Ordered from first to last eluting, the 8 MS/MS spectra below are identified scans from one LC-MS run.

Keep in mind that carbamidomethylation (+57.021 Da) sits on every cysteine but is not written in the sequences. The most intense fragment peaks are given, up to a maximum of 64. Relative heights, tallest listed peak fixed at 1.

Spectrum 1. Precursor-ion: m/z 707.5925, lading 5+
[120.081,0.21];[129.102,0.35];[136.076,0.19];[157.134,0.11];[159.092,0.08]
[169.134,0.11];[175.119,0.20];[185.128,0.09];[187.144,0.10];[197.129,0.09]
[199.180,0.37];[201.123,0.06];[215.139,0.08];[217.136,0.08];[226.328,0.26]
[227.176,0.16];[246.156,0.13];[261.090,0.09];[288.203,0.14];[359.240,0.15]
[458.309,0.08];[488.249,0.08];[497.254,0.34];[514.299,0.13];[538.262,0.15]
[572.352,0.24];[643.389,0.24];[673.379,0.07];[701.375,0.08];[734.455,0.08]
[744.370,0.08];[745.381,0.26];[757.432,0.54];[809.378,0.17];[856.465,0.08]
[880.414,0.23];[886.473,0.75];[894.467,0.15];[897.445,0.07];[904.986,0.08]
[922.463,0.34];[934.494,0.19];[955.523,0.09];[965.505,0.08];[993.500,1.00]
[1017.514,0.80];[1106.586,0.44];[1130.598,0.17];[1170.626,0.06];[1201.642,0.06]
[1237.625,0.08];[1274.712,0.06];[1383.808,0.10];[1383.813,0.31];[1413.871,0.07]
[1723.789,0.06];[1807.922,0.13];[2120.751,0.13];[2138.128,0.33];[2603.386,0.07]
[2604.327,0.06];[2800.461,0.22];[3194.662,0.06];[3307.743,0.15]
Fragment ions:
120.081: imm. F
175.119: y1
199.180: a2
227.176: b2
288.203: y2
488.249: int DKPF
514.299: y4
734.455: b6
1201.642: b21-H2O(2+)
1237.625: y21-NH3(2+)
1383.813: y11
2138.128: y18
2604.327: y22
2800.461: y24
3194.662: y27
3307.743: y28
Proposed sequence: IIIKEHPVIESHPDNALEDLRLDKPFPELR (prob. 90%)

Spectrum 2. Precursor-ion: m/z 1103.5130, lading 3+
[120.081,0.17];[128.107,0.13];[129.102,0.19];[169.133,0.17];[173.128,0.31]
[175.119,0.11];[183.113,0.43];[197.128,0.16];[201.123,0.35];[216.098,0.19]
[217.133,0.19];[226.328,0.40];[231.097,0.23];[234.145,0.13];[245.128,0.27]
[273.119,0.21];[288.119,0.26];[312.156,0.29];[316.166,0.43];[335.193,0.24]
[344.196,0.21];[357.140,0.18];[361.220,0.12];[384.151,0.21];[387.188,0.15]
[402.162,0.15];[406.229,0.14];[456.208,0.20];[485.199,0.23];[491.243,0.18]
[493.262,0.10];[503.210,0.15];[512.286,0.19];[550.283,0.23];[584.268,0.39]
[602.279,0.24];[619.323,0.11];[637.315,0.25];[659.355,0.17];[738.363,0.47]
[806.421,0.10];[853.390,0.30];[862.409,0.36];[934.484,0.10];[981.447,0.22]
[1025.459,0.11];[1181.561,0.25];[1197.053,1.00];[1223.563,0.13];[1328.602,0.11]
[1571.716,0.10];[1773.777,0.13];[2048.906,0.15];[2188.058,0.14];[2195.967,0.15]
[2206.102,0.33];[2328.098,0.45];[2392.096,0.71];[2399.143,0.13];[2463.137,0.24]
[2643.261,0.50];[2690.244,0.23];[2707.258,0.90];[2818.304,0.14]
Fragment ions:
120.081: imm. F
129.102: y1-H2O
169.133: int PV-CO
173.128: a2
183.113: b2-H2O
197.128: int PV
201.123: b2
216.098: int SQ
217.133: int PF-CO
231.097: int TE
234.145: y2
245.128: int PF
273.119: int GSQ
288.119: int TEG
312.156: b3-H2O
316.166: int PFA
335.193: y3
344.196: int PVF
387.188: b4
402.162: int EGSQ
406.229: y4
456.208: b5-H2O
493.262: y5
512.286: int PFAPV
550.283: y6
584.268: b6-H2O
602.279: b6
619.323: int PVFFQ
637.315: y7
659.355: int PFAPVF
738.363: y8
853.390: y9
981.447: y10
1181.561: y12
1223.563: y23-NH3(2+)
1328.602: y13
1571.716: y15
1773.777: y17
2048.906: y19
2195.967: y20
2328.098: b21
2392.096: y22
2399.143: y23-CH4SO
2463.137: y23
2643.261: y25-CH4SO
2690.244: y25-NH3
2707.258: y25
2818.304: y26-NH3
Proposed sequence: VTEGSQPFAPVFFQSDDKM(ox)SLQDTSGSATSK (prob. 99%)

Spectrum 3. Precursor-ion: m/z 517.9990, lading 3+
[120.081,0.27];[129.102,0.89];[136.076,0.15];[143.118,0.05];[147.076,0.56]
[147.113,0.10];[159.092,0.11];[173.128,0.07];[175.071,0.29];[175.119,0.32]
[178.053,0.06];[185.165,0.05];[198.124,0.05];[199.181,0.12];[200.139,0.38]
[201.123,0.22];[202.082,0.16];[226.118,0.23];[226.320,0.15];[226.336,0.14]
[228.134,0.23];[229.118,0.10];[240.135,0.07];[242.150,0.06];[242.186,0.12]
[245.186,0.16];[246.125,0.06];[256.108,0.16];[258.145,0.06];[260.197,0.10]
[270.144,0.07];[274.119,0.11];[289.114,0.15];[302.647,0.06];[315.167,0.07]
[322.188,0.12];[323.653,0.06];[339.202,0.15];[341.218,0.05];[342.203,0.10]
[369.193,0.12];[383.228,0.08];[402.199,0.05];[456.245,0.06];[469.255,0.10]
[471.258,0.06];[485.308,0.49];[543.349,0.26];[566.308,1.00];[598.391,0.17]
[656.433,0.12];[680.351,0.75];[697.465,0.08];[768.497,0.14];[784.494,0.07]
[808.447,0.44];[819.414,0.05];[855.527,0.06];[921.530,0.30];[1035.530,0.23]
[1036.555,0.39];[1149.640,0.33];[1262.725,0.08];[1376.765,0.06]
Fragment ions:
129.102: y1-H2O
147.113: y1
198.124: b2-H2O
242.186: y2-H2O
260.197: y2
485.308: y4
543.349: b5
598.391: y5
656.433: b6
697.465: y6
768.497: y7
784.494: b7
855.527: b8
Proposed sequence: KSLTLLQAVLPQIK (prob. 90%)
Another precursor seems to contribute: SSNLLDLKNPFFR, 3+, precursor 517.62. Ions: b2 175.071, y1 175.119, b3 289.114, y2 322.188, b4 402.199, y3 469.255, y4 566.308, y5 680.351, y6 808.447, y7 921.530, y8 1036.555, y9 1149.640, y10 1262.725, y11 1376.765

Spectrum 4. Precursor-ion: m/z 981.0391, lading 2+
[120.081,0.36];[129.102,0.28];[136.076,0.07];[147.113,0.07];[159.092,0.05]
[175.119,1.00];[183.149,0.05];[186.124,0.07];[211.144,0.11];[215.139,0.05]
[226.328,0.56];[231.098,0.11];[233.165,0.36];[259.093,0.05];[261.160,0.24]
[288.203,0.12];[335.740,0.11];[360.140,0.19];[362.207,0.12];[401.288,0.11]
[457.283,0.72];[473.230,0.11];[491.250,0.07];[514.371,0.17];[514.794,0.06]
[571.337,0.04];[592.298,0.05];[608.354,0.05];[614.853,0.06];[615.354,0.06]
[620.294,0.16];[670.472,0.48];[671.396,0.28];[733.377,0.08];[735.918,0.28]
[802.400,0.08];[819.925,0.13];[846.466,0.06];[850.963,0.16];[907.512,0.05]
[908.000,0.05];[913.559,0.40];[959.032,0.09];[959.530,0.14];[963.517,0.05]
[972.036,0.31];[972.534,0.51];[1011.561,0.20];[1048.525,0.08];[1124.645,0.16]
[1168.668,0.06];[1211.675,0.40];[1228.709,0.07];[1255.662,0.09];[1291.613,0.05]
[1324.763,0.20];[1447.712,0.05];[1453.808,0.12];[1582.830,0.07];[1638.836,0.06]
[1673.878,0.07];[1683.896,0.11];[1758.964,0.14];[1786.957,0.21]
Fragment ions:
120.081: imm. F
175.119: y1
215.139: int LT
231.098: int TE
233.165: a2
259.093: int EE
261.160: b2
288.203: y2
360.140: int TEE
362.207: b3
401.288: y3
491.250: b4
514.371: y4
514.794: y8(2+)
571.337: y9(2+)
592.298: a5
614.853: y10(2+)
615.354: y10(2+) isotope
620.294: b5
670.472: y5
671.396: y11(2+)
733.377: b6
735.918: y12(2+)
802.400: b7-H2O
850.963: y14(2+)
907.512: y15(2+)
913.559: y7
972.036: parent-H2O(2+)
972.534: parent-NH3(2+)
1011.561: y8-NH3
1048.525: b9
1124.645: y9-NH3
1211.675: y10-NH3
1228.709: y10
1291.613: b11
1324.763: y11-NH3
1447.712: b12
1453.808: y12-NH3
1582.830: y13-NH3
1673.878: b14
1683.896: y14-NH3
1758.964: a15
1786.957: b15
Proposed sequence: FLTEELSLDQDRIIIR (prob. 99%)

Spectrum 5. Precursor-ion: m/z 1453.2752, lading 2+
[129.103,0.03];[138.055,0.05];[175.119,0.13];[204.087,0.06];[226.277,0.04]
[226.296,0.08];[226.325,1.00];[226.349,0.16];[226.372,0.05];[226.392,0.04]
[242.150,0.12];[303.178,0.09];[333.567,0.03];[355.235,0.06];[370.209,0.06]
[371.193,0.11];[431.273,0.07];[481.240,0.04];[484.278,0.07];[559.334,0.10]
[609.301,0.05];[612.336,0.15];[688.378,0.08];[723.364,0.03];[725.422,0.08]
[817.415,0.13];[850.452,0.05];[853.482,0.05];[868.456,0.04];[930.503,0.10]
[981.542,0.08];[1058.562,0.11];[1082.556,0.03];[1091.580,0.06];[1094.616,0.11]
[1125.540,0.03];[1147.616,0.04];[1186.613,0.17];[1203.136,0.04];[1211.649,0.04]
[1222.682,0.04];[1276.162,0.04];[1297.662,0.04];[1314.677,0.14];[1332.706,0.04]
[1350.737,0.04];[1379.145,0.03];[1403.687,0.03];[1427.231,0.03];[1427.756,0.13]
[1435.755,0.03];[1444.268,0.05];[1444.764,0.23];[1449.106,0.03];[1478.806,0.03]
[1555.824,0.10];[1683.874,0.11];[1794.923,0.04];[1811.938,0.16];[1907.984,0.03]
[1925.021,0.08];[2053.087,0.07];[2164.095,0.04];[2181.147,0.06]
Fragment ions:
175.119: y1
242.150: b2
303.178: y2
355.235: b3
370.209: int QIQ
371.193: int QLE
431.273: y3
484.278: b4
559.334: y4
612.336: b5
688.378: y5
725.422: b6
817.415: y6
853.482: b7
930.503: y7
981.542: b8
1058.562: y8
1082.556: y17-NH3(2+)
1094.616: b9
1147.616: y18(2+)
1186.613: y9
1203.136: y19-NH3(2+)
1211.649: y19(2+)
1222.682: b10
1276.162: y20(2+)
1297.662: y10-NH3
1314.677: y10
1332.706: y21(2+)
1350.737: b11
1427.756: y11
1444.268: parent-H2O(2+)
1444.764: parent-NH3(2+)
1478.806: b12
1555.824: y12
1683.874: y13
1794.923: y14-NH3
1811.938: y14
1907.984: y15-NH3
1925.021: y15
2053.087: y16
2164.095: y17-NH3
2181.147: y17
Proposed sequence: LQLEQIQQLQQQLQQQLEEQKQR (prob. 99%)

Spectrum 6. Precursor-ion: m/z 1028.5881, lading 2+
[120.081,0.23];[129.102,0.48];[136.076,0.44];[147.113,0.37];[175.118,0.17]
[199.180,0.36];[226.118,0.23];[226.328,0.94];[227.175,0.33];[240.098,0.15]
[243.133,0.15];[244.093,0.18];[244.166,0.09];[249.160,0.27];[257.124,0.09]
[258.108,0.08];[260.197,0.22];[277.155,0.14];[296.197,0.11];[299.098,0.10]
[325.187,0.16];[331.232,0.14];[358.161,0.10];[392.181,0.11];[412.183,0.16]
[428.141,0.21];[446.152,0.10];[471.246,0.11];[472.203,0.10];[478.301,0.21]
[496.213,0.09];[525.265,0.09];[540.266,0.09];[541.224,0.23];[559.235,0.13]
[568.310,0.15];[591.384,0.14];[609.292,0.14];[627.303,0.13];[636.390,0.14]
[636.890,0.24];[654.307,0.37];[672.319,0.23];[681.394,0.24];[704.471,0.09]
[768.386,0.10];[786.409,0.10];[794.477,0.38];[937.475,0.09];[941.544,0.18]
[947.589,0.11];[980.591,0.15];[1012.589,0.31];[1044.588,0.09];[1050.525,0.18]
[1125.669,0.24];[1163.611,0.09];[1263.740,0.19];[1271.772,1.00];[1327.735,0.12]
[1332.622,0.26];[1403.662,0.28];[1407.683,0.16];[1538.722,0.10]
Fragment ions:
120.081: imm. F
129.102: y1-H2O
147.113: y1
199.180: a2
227.175: b2
260.197: y2
325.187: int PQV
331.232: y3
358.161: int LED
446.152: int EDNS
471.246: b4
472.203: int LEDN
478.301: y4
568.310: int PQVKD
591.384: y5
636.390: y11(2+)
654.307: b6-H2O
672.319: b6
681.394: int PQVKDI
704.471: y6
947.589: y8
1271.772: y11
Proposed sequence: ILEDNSIPQVKDIIFAIK (prob. 99%)
Another precursor seems to contribute: YLDQMEDLYEDFHIVK, 2+, precursor 1029.48. Ions: b2 277.155, b3 392.181, y8 1050.525, y9 1163.611, y11 1407.683, y12 1538.722

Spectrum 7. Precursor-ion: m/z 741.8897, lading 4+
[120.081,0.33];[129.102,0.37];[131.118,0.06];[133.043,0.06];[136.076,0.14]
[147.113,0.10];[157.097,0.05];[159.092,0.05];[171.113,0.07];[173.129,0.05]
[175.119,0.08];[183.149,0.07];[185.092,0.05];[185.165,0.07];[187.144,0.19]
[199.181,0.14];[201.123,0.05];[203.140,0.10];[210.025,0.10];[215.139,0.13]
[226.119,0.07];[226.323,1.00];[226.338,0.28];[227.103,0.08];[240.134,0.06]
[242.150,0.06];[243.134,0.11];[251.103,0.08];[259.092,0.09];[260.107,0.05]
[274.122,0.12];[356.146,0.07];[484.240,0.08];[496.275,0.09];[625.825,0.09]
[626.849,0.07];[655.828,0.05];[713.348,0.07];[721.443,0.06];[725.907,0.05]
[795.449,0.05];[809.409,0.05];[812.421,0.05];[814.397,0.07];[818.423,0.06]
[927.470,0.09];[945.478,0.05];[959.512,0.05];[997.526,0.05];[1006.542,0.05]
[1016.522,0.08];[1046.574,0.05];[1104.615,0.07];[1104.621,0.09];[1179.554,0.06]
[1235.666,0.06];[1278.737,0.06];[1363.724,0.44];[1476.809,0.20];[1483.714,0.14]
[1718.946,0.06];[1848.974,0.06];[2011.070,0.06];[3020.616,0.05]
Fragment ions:
133.043: imm. C(cam)
203.140: y2
274.122: b2
496.275: b8(2+)
795.449: b13(2+)
1016.522: y9
1104.621: b9
1235.666: b10
1363.724: b11
1476.809: b12
1718.946: b14
Proposed sequence: ICKPLHELIMQLLEETPEEKQTTIA (prob. 90%)

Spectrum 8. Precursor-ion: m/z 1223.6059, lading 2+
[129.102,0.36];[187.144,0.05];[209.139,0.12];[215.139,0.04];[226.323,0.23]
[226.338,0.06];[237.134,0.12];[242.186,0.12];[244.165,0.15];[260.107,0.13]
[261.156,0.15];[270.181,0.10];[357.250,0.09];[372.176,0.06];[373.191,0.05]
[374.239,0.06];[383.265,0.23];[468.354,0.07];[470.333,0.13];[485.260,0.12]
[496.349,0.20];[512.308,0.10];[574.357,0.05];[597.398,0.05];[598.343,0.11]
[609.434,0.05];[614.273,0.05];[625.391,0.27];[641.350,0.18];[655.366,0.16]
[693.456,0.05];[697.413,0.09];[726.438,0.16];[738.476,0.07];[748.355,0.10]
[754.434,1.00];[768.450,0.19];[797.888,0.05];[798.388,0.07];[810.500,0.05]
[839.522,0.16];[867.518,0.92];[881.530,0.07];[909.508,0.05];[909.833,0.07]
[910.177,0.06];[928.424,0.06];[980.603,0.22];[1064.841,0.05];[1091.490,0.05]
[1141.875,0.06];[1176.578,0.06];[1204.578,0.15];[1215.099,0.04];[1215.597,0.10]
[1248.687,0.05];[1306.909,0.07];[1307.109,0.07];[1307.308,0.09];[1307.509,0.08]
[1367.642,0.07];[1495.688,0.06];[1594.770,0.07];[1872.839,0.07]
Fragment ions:
261.156: y2
374.239: y3
574.357: y5
614.273: b5
748.355: b12(2+)
797.888: b13(2+)
798.388: b13(2+) isotope
928.424: b8
1091.490: b9
1176.578: a10
1204.578: b10
1215.099: parent-NH3(2+)
1215.597: parent-NH3(2+) isotope
1367.642: b11
1495.688: b12
1594.770: b13
1872.839: b15
Proposed sequence: CRAPEVSQYIYQVYDSILKN (prob. 90%)

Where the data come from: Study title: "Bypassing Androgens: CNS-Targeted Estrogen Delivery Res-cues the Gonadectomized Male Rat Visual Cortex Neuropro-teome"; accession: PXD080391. Sample from Rattus norvegicus. Enzyme: trypsin. Note that the instrument was Orbitrap Exploris 480.